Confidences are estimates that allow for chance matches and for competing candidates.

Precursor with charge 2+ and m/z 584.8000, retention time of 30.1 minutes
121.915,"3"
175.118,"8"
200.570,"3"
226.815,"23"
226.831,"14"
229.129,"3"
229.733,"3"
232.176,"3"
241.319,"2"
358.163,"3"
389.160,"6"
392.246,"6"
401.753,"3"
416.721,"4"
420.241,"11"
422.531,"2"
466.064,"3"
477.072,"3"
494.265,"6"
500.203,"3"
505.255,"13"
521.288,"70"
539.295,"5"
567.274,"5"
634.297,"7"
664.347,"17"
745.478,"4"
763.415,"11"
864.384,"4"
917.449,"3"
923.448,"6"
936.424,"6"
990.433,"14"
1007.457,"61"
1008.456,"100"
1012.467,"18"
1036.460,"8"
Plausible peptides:
1) (tmtpro)-TEEVC(cam)AR (firm)
PTMs: a TMTpro tag on the N-terminus and carbamidomethylation on C5; Chemical formula: C41[13C]7H82N12[15N]2O17S; Mass error: -2.1 ppm; Intensity explained: 15%; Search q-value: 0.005
What each peak is:
- y1, 175.118
- y2-NH3, 229.129
- y3-NH3, 389.160
- y4, 505.255
- y5, 634.297
- b3, 664.347
- b4, 763.415
- b5, 923.448

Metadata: Proteolysis was carried out with trypsin. The experiment used Orbitrap Fusion Lumos as its mass spectrometer.